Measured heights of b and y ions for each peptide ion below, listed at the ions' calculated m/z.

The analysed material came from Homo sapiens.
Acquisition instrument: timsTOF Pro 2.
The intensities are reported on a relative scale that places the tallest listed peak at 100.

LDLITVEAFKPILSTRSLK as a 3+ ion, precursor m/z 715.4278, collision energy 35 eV
  229.118; 14 "b2+"
  342.202; 49 "b3+"
  346.208; 21 "y6++"
  347.229; 11 "y3+"
  455.286; 19 "b4+"
  459.293; 16 "y8++"
  507.819; 24 "y9++"
  556.334; 10 "b5+"
  571.866; 13 "y10++"
  604.378; 12 "y5+"
  614.353; 7 "b11++"
  645.401; 9 "y11++"
  655.403; 6 "b6+"
  680.919; 28 "y12++"
  691.410; 7 "y6+"
  745.440; 46 "y13++"
  784.445; 8 "b7+"
  794.975; 49 "y14++"
  804.494; 8 "y7+"
  845.499; 100 "y15++"
  902.041; 29 "y16++"
  917.578; 7 "y8+"
  958.583; 28 "y17++"
  999.585; 1 "b18++"
  1002.551; 9 "b9+"
  1014.631; 35 "y9+"
  1016.096; 20 "y18++"
  1142.726; 8 "y10+"
  1289.794; 11 "y11+"
  1360.831; 5 "y12+"
  1489.874; 6 "y13+"
  1588.942; 3 "y14+"

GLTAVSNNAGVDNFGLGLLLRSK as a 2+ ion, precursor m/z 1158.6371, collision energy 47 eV
  343.198; 71 "b4+"
  503.330; 54 "y4+"
  757.384; 11 "b8+"
  786.520; 51 "y7+"
  828.421; 65 "b9+"
  984.511; 84 "b11+"
  1099.538; 71 "b12+"
  1217.736; 100 "y11+"
  1332.763; 26 "y12+"

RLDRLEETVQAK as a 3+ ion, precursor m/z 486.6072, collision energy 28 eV
  218.150; 5 "y2+"
  270.192; 4 "b2+"
  271.164; 6 "b4++"
  338.187; 6 "y6++"
  346.208; 7 "y3+"
  385.219; 12 "b3+"
  392.227; 23 "b6++"
  445.277; 6 "y4+"
  456.749; 19 "b7++"
  459.251; 3 "y8++"
  507.272; 66 "b8++"
  537.301; 13 "y9++"
  541.320; 3 "b4+"
  546.325; 4 "y5+"
  556.807; 73 "b9++"
  594.815; 5 "y10++"
  620.836; 100 "b10++"
  651.357; 5 "y11++"
  654.405; 3 "b5+"
  656.354; 45 "b11++"
  675.367; 8 "y6+"
  783.447; 2 "b6+"
  804.410; 4 "y7+"
  912.490; 3 "b7+"
  917.494; 1 "y8+"
  1013.537; 4 "b8+"
  1112.606; 4 "b9+"
  1240.664; 2 "b10+"

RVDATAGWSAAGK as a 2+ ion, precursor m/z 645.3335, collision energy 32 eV
  275.171; 38 "y3+"
  371.204; 83 "b3+"
  433.241; 89 "y5+"
  619.320; 74 "y6+"
  676.341; 83 "y7+"
  848.426; 93 "y9+"
  857.426; 59 "b8+"
  919.463; 100 "y10+"
  944.458; 93 "b9+"
  1015.496; 77 "b10+"
  1086.533; 47 "b11+"
  1143.554; 20 "b12+"

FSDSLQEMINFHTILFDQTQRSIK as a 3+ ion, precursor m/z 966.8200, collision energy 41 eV
  437.167; 41 "b4+"
  550.251; 38 "b5+"
  678.309; 100 "b6+"
  807.352; 18 "b7+"
  924.492; 46 "y15++"
  962.469; 52 "b16++"
  981.034; 36 "y16++"
  1111.075; 52 "y18++"
  1122.590; 20 "y9+"
  1175.105; 19 "y19++"
  1231.647; 10 "y20++"

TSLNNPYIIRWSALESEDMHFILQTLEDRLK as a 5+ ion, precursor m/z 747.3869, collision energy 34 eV
  266.166; 52 "y4++"
  302.171; 93 "b3+"
  330.687; 55 "y5++"
  387.229; 32 "y6++"
  416.214; 28 "b4+"
  416.298; 46 "y3+"
  437.753; 49 "y7++"
  530.257; 78 "b5+"
  531.325; 35 "y4+"
  660.367; 79 "y5+"
  723.380; 71 "b12++"
  756.930; 100 "y12++"
  758.899; 51 "b13++"
  773.452; 36 "y6+"
  822.451; 42 "y13++"
  874.499; 29 "y7+"
  879.964; 46 "y14++"
  944.485; 41 "y15++"
  1045.513; 51 "b18++"
  1052.523; 37 "y17++"
  1109.065; 42 "y18++"
  1115.642; 27 "y9+"
  1144.583; 59 "y19++"
  1172.642; 20 "b10+"
  1228.726; 23 "y10+"
  1415.731; 39 "y23++"
  1430.210; 36 "b24++"

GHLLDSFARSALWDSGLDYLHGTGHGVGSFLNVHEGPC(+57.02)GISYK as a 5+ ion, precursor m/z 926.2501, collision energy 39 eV
  421.256; 51 "b4+"
  499.264; 55 "b9++"
  536.283; 51 "b5+"
  574.264; 91 "y10++"
  578.299; 64 "b11++"
  623.315; 83 "b6+"
  634.841; 51 "b12++"
  727.344; 49 "y6+"
  727.881; 59 "b13++"
  785.394; 18 "b14++"
  824.397; 74 "y7+"
  828.910; 77 "b15++"
  881.419; 44 "y8+"
  882.922; 7 "y16++"
  913.963; 64 "b17++"
  971.476; 60 "b18++"
  997.521; 100 "b9+"
  1053.008; 67 "b19++"
  1109.550; 78 "b20++"
  1137.042; 53 "y22++"
  1206.590; 72 "b22++"
  1262.114; 67 "y24++"

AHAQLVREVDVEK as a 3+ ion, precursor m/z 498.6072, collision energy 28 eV
  209.103; 11 "b2+"
  276.155; 17 "y2+"
  280.140; 18 "b3+"
  375.224; 19 "y3+"
  408.199; 14 "b4+"
  437.735; 27 "y7++"
  453.251; 7 "b8++"
  487.269; 21 "y8++"
  502.785; 8 "b9++"
  521.283; 17 "b5+"
  543.811; 10 "y9++"
  560.299; 58 "b10++"
  589.319; 19 "y5+"
  607.841; 19 "y10++"
  609.833; 11 "b11++"
  620.352; 8 "b6+"
  643.359; 100 "y11++"
  674.354; 32 "b12++"
  711.889; 14 "y12++"
  776.453; 18 "b7+"
  874.463; 10 "y7+"
  905.495; 9 "b8+"
  973.531; 13 "y8+"
  1004.564; 9 "b9+"
  1086.615; 9 "y9+"
  1119.591; 8 "b10+"
  1214.674; 9 "y10+"